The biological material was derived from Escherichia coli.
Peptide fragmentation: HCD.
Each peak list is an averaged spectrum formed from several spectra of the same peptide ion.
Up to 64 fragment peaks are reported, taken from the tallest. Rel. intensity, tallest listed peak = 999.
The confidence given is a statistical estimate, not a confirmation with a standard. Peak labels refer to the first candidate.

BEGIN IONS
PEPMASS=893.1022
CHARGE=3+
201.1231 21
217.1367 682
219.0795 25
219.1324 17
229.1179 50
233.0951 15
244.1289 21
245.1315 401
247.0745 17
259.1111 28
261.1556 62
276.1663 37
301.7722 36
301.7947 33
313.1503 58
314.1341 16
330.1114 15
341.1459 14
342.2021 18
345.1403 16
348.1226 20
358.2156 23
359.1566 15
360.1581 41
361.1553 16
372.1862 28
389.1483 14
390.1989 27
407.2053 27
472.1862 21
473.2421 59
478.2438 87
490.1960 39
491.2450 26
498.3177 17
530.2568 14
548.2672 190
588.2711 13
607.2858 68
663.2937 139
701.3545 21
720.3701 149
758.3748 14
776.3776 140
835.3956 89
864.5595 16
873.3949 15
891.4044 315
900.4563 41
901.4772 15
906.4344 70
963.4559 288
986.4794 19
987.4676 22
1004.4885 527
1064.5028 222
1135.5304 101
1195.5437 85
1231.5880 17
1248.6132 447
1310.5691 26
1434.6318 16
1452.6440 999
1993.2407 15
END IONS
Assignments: y2 at 276.17; y3 at 407.21; y4 at 478.24; y5 at 607.29; y6 at 720.37; y7 at 835.40; y8 at 906.43; y9 at 963.46; y10 at 1064.50; y11 at 1195.54; y12 at 1310.57; y14 at 1452.64; y14-H2O at 1434.63; internal DMT-H2O at 330.11; internal TGAD at 345.14; internal DMT at 348.12; internal MTGA at 361.16; internal AADM at 389.15
Leading candidate: AQLQEIAQT(cam)K(cam)AADMTGADIEAMTR
Assignment confidence: about even
Alternatives: (cam)-AQLQEIAQT(cam)KAADMTGADIEAMTR - about even; AQLQE(cam)IAQT(cam)KAADMTGADIEAMTR - less likely
Positional isomers that this scan does not fully resolve.
Protein: Large ribosomal subunit protein uL11 (rplK, P0A7J7); Location: 104-127; Species: Escherichia coli